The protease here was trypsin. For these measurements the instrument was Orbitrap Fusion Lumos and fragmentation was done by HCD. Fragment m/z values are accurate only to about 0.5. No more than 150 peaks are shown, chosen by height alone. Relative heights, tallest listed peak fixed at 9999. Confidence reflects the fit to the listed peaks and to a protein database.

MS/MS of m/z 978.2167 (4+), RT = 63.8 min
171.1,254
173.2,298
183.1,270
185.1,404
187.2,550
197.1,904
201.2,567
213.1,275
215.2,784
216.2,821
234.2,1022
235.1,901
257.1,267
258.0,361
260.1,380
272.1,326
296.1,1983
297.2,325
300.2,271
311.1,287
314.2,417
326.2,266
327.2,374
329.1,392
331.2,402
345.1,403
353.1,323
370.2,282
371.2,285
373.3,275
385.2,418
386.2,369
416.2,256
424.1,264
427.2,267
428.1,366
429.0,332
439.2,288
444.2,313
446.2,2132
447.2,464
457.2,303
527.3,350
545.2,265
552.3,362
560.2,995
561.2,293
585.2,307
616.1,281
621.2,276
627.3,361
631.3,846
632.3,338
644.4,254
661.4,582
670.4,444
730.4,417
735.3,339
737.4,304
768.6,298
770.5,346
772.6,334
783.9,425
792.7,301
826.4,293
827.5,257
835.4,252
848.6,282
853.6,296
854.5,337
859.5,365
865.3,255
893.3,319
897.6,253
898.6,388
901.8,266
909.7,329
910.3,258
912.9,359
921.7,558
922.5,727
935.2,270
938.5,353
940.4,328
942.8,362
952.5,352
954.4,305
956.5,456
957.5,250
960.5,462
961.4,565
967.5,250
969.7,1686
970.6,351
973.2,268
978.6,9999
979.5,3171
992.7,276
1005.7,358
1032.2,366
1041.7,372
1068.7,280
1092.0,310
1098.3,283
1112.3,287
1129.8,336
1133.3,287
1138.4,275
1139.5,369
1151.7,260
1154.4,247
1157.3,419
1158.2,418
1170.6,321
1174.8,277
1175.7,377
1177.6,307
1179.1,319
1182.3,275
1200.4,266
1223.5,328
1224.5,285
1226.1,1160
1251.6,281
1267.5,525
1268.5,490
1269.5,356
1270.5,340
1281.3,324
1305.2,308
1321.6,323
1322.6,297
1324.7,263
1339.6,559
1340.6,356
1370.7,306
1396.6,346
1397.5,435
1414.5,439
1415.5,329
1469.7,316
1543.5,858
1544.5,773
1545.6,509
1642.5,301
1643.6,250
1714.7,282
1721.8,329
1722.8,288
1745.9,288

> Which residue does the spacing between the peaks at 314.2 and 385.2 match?
That is a gap of 71.0, so it matches alanine (A) (residue mass 71.0).

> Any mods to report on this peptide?
Yes, this peptide has glutathionylation on C27.

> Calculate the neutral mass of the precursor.
Computed: 3908.838 Da. Method: (m/z − 1.00728) × 4.

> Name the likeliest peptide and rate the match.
{"LTVAGGAISKPLTDQTVAESQEAVFEC[Glutathione]EVANPDSK": "high, 90%"}

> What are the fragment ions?
187.2 a_2, 197.1 b_2-H2O, 215.2 b_2, 234.2 y_2, 296.1 b_3-H2O, 314.2 b_3, 331.2 y_3-H2O, 385.2 b_4, 446.2 y_4, 447.2 y_4 isotope, 552.3 b_7-H2O, 560.2 y_5, 561.2 y_5 isotope, 631.3 y_6, 632.3 y_6 isotope, 730.4 y_7, 770.5 b_9, 859.5 y_8, 898.6 b_10, 1179.1 y_19^2, 1267.5 y_9, 1268.5 y_9 isotope, 1324.7 b_14, 1396.6 y_10, 1543.5 y_11, 1544.5 y_11 isotope, 1642.5 y_12, 1643.6 y_12 isotope

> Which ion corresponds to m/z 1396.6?
The signal at m/z 1396.6 is annotated y_10: the last 10 residues (ECEVANPDSK), charge 1+.

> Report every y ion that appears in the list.
y2, y4, y5, y6, y7, y8, y9, y10, y11, y12 and y19.

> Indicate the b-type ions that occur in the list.
b2, b3, b4, b9, b10 and b14.